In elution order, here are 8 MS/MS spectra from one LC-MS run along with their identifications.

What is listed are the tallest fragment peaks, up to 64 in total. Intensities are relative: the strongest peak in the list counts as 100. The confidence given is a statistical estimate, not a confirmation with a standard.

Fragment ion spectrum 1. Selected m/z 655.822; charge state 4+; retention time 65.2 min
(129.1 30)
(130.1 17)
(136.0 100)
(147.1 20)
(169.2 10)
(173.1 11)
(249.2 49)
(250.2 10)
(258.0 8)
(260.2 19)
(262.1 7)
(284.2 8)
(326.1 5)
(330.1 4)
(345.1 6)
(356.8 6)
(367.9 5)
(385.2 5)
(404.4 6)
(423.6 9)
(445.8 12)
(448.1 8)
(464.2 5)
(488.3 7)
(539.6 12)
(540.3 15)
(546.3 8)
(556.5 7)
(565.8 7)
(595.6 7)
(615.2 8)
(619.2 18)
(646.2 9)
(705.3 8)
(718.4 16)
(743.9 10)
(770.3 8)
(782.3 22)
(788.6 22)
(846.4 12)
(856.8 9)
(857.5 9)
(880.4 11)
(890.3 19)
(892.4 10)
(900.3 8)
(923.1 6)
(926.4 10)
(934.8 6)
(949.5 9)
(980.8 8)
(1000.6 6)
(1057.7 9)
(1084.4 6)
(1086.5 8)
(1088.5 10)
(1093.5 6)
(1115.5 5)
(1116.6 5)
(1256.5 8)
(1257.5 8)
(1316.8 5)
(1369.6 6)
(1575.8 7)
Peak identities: 147.1 is y1+; 260.2 is y2+; 718.4 is y6+; 846.4 is y7+; 423.6 is y7++; 488.3 is y8++; 1088.5 is y9+; 1575.8 is y13+; 788.6 is y13++; 856.8 is y14++; 892.4 is y15++; 595.6 is y15+++; 1000.6 is y17++; 1057.7 is y18++; 743.9 is y19+++; 1256.5 is b11+; 1369.6 is b12+; 1116.6 is b19++; 129.1 is y1-H2O+; 890.3 is b8-H2O+; 249.2 is a2+; 880.4 is a8+; 136.0 is immonium Y
Matches:
1. YLDDNCLAHPNLYIEKEEAELK	0.99
Theoretical neutral mass: 2619.2527 Da
Share of listed intensity explained: 54%
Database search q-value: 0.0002
Neutral mass: 2619.259 Da

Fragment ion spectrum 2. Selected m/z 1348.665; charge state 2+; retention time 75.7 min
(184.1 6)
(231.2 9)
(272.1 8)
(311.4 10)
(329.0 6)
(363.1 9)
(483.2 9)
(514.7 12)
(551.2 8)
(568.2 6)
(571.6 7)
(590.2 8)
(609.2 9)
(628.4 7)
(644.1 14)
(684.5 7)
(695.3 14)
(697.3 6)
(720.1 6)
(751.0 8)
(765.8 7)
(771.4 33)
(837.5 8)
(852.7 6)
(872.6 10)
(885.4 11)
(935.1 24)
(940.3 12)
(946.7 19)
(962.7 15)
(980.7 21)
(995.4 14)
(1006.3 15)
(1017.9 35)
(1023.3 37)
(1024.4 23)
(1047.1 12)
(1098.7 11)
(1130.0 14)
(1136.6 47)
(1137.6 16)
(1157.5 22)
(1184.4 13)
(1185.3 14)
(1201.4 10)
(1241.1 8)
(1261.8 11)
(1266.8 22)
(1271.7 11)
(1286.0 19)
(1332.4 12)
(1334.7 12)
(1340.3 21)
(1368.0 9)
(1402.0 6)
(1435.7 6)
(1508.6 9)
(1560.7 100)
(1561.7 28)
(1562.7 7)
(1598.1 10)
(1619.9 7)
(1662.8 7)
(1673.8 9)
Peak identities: 272.1 is y2+; 684.5 is y7+; 771.4 is y8+; 1098.7 is y11+; 1560.7 is y15+; 1673.8 is y16+; 837.5 is y16++; 1184.4 is y22++; 329.0 is b3+; 644.1 is b6+; 1023.3 is b9+; 1136.6 is b10+; 1435.7 is b13+; 609.2 is y6-H2O+; 1017.9 is y19-H2O++; 1006.3 is b9-NH3+; 995.4 is a9+; 1261.8 is y12+ or b24++; 1024.4 is b9+ M+1; 1137.6 is b10+ M+1; 1561.7 is y15+ M+1
Matches:
1. AQEIAMQNHLPCVYLVDSGGANLPR	0.90
Theoretical neutral mass: 2695.3210 Da
Share of listed intensity explained: 48%
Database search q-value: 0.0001
Neutral mass: 2695.315 Da

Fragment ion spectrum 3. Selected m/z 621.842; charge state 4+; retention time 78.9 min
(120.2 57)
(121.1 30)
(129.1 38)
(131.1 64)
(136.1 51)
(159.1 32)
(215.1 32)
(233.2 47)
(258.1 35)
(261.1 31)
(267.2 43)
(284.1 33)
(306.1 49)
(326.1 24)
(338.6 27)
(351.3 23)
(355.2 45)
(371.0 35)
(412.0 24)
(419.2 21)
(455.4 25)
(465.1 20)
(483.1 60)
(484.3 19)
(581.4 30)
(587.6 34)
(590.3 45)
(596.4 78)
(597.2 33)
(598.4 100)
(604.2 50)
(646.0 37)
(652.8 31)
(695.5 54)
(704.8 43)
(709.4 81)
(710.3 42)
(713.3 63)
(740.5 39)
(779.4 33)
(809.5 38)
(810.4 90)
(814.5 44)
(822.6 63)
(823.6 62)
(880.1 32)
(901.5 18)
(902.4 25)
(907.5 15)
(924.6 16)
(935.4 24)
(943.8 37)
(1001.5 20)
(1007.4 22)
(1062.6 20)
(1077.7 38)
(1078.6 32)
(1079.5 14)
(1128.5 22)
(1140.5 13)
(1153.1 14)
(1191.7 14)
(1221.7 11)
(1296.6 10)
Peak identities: 284.1 is y2+; 483.1 is y4+; 596.4 is y5+; 709.4 is y6+; 822.6 is y7+; 455.4 is y8++; 1077.7 is y10+; 943.8 is y17++; 258.1 is b2+; 371.0 is b3+; 704.8 is b12++; 129.1 is y1-H2O+; 465.1 is y4-H2O+; 1140.5 is b10-NH3+; 412.0 is y7++ or y3+; 1001.5 is b18++ or y18++; 597.2 is y5+ M+1; 710.3 is y6+ M+1; 1078.6 is y10+ M+1
Matches:
1. QELLDQLETSHLPASILLAQHK	0.99
Theoretical neutral mass: 2483.3384 Da
Share of listed intensity explained: 32%
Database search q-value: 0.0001
Neutral mass: 2483.339 Da

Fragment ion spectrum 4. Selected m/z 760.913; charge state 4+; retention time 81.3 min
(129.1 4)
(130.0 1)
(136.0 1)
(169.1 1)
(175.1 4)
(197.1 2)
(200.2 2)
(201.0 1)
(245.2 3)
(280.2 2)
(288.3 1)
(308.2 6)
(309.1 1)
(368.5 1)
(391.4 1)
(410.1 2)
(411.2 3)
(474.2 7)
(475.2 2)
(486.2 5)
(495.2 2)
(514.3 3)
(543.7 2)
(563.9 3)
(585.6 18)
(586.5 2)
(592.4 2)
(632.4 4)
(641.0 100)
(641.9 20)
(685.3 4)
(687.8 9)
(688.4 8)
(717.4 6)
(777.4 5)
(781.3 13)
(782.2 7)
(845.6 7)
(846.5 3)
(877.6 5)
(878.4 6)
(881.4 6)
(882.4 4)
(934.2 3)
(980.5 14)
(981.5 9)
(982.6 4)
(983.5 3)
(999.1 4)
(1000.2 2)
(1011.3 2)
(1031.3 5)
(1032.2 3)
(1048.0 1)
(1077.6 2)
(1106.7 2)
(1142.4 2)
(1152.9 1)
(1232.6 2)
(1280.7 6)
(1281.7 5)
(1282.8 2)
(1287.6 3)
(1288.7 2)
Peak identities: 175.1 is y1+; 514.3 is y4+; 592.4 is y10++; 1280.7 is y11+; 641.0 is y11++; 877.6 is y15++; 585.6 is y15+++; 934.2 is y16++; 1031.3 is y18++; 687.8 is y18+++; 685.3 is b7+; 881.4 is b9+; 980.5 is b10+; 1077.6 is b11+; 1287.6 is b13+; 882.4 is b9+ M+1; 981.5 is b10+ M+1; 1281.7 is y11+ M+1; 1288.7 is b13+ M+1
Matches:
1. AKPSSVDPVVPPIPM[Oxidation]NDPPPGFRDILLR	0.99
Theoretical neutral mass: 3039.6216 Da
Share of listed intensity explained: 55%
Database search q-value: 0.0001
Neutral mass: 3039.623 Da

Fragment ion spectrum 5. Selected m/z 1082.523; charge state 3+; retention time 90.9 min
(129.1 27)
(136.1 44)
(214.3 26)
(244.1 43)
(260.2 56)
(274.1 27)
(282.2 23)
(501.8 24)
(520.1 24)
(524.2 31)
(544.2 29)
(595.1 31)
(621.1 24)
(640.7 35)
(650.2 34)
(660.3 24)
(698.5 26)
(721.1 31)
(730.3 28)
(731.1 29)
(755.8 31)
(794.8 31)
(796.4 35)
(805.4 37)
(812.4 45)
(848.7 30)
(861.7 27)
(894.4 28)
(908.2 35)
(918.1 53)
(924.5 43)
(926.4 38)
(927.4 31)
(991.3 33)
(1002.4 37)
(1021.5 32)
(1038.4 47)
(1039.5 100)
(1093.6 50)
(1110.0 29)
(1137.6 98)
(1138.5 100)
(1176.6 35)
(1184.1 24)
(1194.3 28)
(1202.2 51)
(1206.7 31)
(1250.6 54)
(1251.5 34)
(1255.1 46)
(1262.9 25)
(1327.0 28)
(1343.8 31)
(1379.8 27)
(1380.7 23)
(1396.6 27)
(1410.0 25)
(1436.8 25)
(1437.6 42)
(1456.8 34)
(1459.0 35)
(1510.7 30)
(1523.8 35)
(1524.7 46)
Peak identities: 260.2 is y2+; 524.2 is y4+; 924.5 is y8+; 1038.4 is y9+; 1137.6 is y10+; 1250.6 is y11+; 1379.8 is y12+; 1436.8 is y13+; 1523.8 is y14+; 1039.5 is y19++; 926.4 is b8+; 1396.6 is b12+; 861.7 is b15++; 129.1 is y1-H2O+; 520.1 is b5-H2O+ or y9++; 812.4 is b14++ or y15++; 136.1 is immonium Y; 1251.5 is y11+ M+1; 1380.7 is y12+ M+1
Matches:
1. DGSYDM[Oxidation]QIQDKVLNVSGELVNEGDVTYIK	0.99
Theoretical neutral mass: 3244.5446 Da
Share of listed intensity explained: 34%
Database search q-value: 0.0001
Neutral mass: 3244.547 Da

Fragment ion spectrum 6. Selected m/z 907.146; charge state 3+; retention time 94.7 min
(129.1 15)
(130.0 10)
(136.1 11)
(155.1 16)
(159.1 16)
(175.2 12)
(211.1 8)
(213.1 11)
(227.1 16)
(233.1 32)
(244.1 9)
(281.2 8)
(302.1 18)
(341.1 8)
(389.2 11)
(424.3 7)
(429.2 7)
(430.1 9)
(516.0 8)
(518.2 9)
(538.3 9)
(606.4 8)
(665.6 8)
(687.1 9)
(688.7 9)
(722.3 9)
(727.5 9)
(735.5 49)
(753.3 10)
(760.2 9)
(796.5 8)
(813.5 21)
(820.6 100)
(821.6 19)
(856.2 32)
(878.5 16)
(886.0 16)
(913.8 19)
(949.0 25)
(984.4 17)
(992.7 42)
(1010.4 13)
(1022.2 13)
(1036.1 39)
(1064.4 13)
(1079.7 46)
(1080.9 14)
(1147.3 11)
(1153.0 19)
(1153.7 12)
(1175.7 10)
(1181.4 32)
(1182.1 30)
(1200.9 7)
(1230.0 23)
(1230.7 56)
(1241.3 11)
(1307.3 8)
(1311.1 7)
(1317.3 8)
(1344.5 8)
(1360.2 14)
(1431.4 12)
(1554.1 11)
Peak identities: 175.2 is y1+; 687.1 is y12++; 735.5 is y13++; 856.2 is y15++; 949.0 is y17++; 992.7 is y18++; 1036.1 is y19++; 1079.7 is y20++; 1153.0 is y21++; 1230.0 is y23++; 820.6 is y23+++; 1181.4 is b22++; 665.6 is b13-H2O++; 233.1 is a2+; 913.8 is y16++ or b17-H2O++
Matches:
1. FLPGFSSSADQLPVRIQTDAVMALR	0.99
Theoretical neutral mass: 2718.4163 Da
Share of listed intensity explained: 44%
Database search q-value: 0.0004
Neutral mass: 2718.416 Da

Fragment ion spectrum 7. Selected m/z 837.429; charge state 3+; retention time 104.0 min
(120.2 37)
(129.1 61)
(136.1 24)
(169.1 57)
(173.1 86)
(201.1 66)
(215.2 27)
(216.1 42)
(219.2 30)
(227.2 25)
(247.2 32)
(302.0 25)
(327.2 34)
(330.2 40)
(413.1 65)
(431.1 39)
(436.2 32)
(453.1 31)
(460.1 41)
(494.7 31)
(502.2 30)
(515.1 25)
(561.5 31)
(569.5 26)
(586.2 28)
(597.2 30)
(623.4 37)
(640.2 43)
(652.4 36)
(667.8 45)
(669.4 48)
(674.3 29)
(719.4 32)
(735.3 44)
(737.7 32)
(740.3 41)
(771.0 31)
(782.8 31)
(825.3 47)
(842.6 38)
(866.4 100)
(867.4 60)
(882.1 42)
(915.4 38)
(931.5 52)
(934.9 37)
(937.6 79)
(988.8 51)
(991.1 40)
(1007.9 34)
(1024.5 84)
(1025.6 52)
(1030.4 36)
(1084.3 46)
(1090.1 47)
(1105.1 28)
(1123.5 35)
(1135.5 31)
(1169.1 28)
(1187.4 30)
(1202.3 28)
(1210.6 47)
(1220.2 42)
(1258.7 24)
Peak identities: 436.2 is y4+; 640.2 is y6+; 866.4 is y8+; 937.6 is y9+; 1024.5 is y10+; 1123.5 is y11+; 1210.6 is y12+; 991.1 is y20++; 1105.1 is y22++; 201.1 is b2+; 302.0 is b3+; 431.1 is b4+; 129.1 is y1-H2O+; 173.1 is a2+; 502.2 is a5+; 597.2 is y12-NH3++ or y12-H2O++; 120.2 is immonium F; 867.4 is y8+ M+1; 1025.6 is y10+ M+1
Matches:
1. TVTEVPAAISSMLSVSAPEFGTTSK	0.99
Theoretical neutral mass: 2509.2622 Da
Share of listed intensity explained: 37%
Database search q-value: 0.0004
Neutral mass: 2509.265 Da

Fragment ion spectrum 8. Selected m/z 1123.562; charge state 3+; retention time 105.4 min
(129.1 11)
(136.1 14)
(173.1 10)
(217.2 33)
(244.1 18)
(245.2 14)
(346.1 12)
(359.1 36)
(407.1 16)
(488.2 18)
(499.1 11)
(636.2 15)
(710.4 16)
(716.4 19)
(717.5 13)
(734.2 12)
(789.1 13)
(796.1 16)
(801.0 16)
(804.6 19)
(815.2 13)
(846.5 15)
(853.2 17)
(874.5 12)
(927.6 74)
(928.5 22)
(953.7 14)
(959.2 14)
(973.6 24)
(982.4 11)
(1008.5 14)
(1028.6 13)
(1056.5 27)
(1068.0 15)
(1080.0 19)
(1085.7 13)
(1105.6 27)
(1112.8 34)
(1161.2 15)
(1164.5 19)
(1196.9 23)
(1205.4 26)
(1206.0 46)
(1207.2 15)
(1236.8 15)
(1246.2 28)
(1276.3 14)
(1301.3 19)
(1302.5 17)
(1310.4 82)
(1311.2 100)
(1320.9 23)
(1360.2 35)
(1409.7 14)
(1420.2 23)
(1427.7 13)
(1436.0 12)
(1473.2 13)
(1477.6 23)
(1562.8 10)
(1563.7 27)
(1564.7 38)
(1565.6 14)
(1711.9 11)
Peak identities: 359.1 is y3+; 716.4 is y6+; 734.2 is y13++; 1563.7 is y14+; 1205.4 is y21++; 1310.4 is y23++; 1360.2 is y24++; 1008.5 is y27+++; 1562.8 is y28++; 1080.0 is y29+++; 346.1 is b3+; 488.2 is b5+; 244.1 is y2-H2O+; 1301.3 is y23-H2O++; 217.2 is a2+; 136.1 is immonium Y
Matches:
1. MITAAYVPLPTYHSLFPDSMTSTQPLFPSR	0.90
Theoretical neutral mass: 3367.6621 Da
Share of listed intensity explained: 28%
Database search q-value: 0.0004
Neutral mass: 3367.664 Da

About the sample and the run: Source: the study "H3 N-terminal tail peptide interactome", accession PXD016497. Sample organism: Xenopus laevis. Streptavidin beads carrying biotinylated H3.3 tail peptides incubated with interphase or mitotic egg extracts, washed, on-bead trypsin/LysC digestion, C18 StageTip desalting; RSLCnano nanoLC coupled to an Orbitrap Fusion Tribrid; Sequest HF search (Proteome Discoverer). Sample conditions: material: egg extract; extract: biotinylated H3.3 N-terminal tail peptide pull-down, streptavidin beads. Protease: trypsin. Fragmentation used: HCD. Low-resolution MS/MS; allow 0.5 m/z on fragment masses.